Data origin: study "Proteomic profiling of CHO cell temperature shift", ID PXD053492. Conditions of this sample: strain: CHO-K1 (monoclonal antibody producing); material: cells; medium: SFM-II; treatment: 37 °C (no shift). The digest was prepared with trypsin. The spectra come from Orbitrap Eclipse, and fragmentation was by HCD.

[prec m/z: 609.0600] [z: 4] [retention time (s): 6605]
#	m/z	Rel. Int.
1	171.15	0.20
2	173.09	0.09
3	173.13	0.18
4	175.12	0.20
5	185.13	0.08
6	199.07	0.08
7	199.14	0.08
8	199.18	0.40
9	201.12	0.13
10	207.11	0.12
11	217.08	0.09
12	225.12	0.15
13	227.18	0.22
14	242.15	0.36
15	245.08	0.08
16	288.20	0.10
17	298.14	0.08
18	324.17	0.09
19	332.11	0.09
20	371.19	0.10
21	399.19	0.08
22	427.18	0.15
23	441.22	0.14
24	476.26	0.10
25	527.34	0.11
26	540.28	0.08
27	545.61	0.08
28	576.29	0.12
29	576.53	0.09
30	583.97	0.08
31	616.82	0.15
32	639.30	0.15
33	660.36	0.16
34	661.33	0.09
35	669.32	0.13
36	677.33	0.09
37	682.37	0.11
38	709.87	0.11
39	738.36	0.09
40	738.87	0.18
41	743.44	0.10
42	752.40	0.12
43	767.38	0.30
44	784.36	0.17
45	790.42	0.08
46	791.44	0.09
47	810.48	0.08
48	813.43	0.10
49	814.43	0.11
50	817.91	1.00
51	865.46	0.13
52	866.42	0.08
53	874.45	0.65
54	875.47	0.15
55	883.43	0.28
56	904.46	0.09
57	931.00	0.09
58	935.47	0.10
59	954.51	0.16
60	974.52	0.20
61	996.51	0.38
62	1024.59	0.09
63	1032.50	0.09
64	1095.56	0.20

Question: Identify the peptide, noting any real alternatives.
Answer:
1) LQEDSLLTDVSHVIVDEVHER | confident

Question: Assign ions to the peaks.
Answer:
ion	m/z
int SL-CO	173.13
y1	175.12
int TD-H2O	199.07
int LL-CO	199.18
int SL	201.12
int TD	217.08
b2-NH3	225.12
int LL	227.18
b2	242.15
int ED	245.08
int EDS	332.11
b3	371.19
y3	441.22
y4	540.28
y14^3	545.61
y10^2	616.82
y5	669.32
y12^2	709.87
y13^2	767.38
y6	784.36
y14^2	817.91
y15-H2O^2	865.46
y7-NH3	866.42
y15^2	874.45
y7	883.43
y16^2	931.00
y17^2	974.52
y8	996.51
y9	1095.56

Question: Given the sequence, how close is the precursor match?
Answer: We calculate m/z 609.0619, so the error is -3.1 ppm.

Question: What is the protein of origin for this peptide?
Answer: ATP-dependent RNA helicase DHX29 (DHX29, A0A061IH80), residues 686 to 706.

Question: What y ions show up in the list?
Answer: y1, y3, y4, y5, y6, y7, y8, y9, y10, y12, y13, y14, y15, y16 and y17.